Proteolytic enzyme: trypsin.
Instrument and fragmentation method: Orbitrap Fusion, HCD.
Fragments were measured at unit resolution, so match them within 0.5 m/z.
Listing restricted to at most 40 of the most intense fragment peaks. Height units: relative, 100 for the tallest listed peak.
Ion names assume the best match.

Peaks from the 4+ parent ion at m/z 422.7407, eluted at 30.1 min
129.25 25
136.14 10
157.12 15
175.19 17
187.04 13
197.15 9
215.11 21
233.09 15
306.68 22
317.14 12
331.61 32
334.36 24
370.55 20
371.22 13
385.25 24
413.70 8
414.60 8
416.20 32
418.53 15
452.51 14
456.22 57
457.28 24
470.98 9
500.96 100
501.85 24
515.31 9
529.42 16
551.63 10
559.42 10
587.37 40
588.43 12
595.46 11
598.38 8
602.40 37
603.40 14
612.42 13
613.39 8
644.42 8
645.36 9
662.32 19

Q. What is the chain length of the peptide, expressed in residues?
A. Residues: 14.

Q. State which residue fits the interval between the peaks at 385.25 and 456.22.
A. The interval measures 70.97 and matches alanine (A), residue mass 71.04.

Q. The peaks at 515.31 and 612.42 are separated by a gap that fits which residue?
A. The peaks are 97.11 apart, matching proline (P) with residue mass 97.05.

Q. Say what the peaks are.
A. {"175.19": "y1+", "515.31": "y4+", "612.42": "y5+", "452.51": "y7++", "500.96": "y8++", "551.63": "y9++", "385.25": "b3+", "456.22": "b4+", "157.12": "y1-H2O+", "595.46": "y5-NH3+", "129.25": "a1+", "587.37": "b5+ or b10++", "418.53": "prec-H2O++++", "136.14": "Y immonium", "457.28": "b4+ isotope"}

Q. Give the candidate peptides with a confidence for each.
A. RLDAMTPYKPALRR
Confidence: almost certain

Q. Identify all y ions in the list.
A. y1, y4, y5, y7, y8 and y9.